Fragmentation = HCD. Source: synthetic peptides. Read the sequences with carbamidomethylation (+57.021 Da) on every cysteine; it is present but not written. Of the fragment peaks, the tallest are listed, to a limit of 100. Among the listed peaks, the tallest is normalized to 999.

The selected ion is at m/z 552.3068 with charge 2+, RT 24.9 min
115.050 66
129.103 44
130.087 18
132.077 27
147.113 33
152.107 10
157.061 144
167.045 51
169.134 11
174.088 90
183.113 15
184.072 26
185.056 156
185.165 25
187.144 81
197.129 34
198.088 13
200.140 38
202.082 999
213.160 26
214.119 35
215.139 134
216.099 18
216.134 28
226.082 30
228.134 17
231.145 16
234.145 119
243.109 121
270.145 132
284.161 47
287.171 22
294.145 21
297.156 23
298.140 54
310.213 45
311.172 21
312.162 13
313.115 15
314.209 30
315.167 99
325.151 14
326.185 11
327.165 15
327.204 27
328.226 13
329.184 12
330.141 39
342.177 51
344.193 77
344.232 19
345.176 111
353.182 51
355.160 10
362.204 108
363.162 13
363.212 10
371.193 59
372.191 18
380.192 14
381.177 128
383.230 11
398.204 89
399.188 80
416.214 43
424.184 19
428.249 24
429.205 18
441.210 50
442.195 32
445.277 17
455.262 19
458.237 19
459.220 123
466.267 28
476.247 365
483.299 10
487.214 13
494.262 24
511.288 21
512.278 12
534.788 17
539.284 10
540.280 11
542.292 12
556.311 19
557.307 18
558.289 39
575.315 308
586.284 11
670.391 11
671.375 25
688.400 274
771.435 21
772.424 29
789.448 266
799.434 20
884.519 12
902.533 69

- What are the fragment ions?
  147.113 y1
234.145 y2
362.204 y3
476.247 y4
575.315 y5
688.400 y6
789.448 y7
902.533 y8
202.082 b2
315.167 b3
416.214 b4
129.103 y1-H2O
130.087 y1-NH3
216.134 y2-H2O
344.193 y3-H2O
345.176 y3-NH3
458.237 y4-H2O
459.220 y4-NH3
557.307 y5-H2O
558.289 y5-NH3
670.391 y6-H2O
671.375 y6-NH3
771.435 y7-H2O
772.424 y7-NH3
884.519 y8-H2O
184.072 b2-H2O
185.056 b2-NH3
297.156 b3-H2O
298.140 b3-NH3
398.204 b4-H2O
399.188 b4-NH3
511.288 b5-H2O
174.088 a2
287.171 a3
185.165 LV-CO internal
187.144 LT-CO internal
197.129 LT-H2O internal
198.088 QS-H2O internal
200.140 NL-CO internal
213.160 LV internal
214.119 VN internal
215.139 LT internal
216.099 QS internal
228.134 NL internal
243.109 NQ internal
310.213 LTL-H2O internal
311.172 NLT-H2O internal
314.209 TLV internal
327.204 LVN internal
328.226 LTL internal
329.184 NLT internal
330.141 NQS internal
342.177 VNQ internal
428.249 TLVN internal
455.262 LVNQ internal

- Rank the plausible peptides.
  1) SNLTLVNQSK - 99%